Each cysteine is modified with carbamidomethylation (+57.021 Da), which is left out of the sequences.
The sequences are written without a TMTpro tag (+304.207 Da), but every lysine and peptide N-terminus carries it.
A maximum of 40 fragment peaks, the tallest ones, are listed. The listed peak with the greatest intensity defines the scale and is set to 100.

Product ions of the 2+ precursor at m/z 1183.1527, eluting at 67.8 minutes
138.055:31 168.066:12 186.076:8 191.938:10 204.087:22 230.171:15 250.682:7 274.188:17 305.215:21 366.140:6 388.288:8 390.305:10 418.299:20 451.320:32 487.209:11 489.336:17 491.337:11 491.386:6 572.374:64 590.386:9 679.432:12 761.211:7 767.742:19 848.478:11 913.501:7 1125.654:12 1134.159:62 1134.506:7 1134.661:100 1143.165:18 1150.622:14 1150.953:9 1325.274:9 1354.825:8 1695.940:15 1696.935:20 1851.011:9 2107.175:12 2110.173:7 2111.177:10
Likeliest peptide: LAT(ph)PEDKQDIDK [99%]
Formula: C82[13C]21H173N18[15N]6O35P | Precursor mass error: +6.3 ppm | Share of listed intensity explained: 57%
Peak labels:
138.055:31 [?] 168.066:12 [?] 186.076:8 [?] 191.938:10 [?] 204.087:22 [?] 230.171:15 [?] 250.682:7 [?] 274.188:17 [?] 305.215:21 [tag ion] 366.140:6 [?] 388.288:8 [?] 390.305:10 [a1] 418.299:20 [b1] 451.320:32 [y1] 487.209:11 [?] 489.336:17 [b2] 491.337:11 [?] 491.386:6 [?] 572.374:64 [b3-H3PO4] 590.386:9 [?] 679.432:12 [y3] 761.211:7 [?] 767.742:19 [?] 848.478:11 [y9^2+] 913.501:7 [b6-H3PO4] 1125.654:12 [?] 1134.159:62 [precursor-H3PO4^2+] 1134.506:7 [?] 1134.661:100 [precursor-H3PO4^2+ isotope] 1143.165:18 [?] 1150.622:14 [?] 1150.953:9 [?] 1325.274:9 [?] 1354.825:8 [y6] 1695.940:15 [y9] 1696.935:20 [y9 isotope] 1851.011:9 [?] 2107.175:12 [?] 2110.173:7 [?] 2111.177:10 [?]

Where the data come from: Sample: Mus musculus. Whole brains snap-frozen, trypsin-digested, fractionated by solid-phase extraction; phosphopeptides enriched by site-specific antibody immunoaffinity (protein A beads); LC-MS/MS on Orbitrap Fusion. Sample details: material: whole brain; time: postnatal day 21; extract: phosphopeptide immunoaffinity enrichment. Digested with trypsin. Peptides were fragmented with HCD and the spectra were recorded on Orbitrap Fusion.